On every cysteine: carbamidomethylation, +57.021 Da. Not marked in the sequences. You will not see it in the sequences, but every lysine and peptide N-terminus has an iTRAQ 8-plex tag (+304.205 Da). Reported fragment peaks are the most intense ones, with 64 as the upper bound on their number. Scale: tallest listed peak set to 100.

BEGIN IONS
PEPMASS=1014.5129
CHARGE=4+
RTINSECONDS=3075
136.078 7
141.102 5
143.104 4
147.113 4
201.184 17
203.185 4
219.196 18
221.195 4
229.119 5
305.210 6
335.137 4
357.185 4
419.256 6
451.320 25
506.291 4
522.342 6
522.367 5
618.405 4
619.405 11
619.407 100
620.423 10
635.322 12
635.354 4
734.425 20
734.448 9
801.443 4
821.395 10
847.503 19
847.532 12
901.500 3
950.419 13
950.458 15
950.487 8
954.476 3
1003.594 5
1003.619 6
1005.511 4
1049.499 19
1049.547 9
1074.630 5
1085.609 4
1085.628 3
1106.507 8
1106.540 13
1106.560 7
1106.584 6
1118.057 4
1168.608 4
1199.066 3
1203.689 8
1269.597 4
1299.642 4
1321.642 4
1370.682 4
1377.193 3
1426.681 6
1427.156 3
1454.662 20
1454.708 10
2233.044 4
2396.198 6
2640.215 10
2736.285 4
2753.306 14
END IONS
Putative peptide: NSEWEVGYNAMTDKYENLVEAGVIDPAK (99%)
Chemical formula: C159[13C]21H280N43[15N]3O57S
Calculated monoisotopic mass: 4054.0762 Da
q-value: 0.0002
Observed mass: 4054.022 Da
Order taken from the database: V6-G7, N9-A10, M11-Y15, E16-N17, G22-V23, P26-A27
Assigned peaks: y1 (451.32), y3 (619.41), y4 (734.43), y5 (847.53), y7 (1003.62), y8 (1074.63), y9 (1203.69), b1 (419.26), b2 (506.29), b3 (635.32), b4 (821.40), b5 (950.46), b7 (1106.54), b8 (1269.60), b10 (1454.71), b15(2+) (1199.07), b17 (2640.22), b18 (2753.31), b18(2+) (1377.19), b19(2+) (1426.68), b18-17 (2736.29), int. EV (229.12), int. GYN (335.14), imm Y (136.08), intact tag (305.21)

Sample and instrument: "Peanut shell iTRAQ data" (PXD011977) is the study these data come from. The sample material stems from Arachis hypogaea. Conditions of this sample: run type: fraction series; material: shell; extract: high-pH reversed-phase peptide fraction; itraq channels: mixed treatment conditions. Enzymatic digestion was performed using trypsin. Instrument for these spectra: TripleTOF 5600.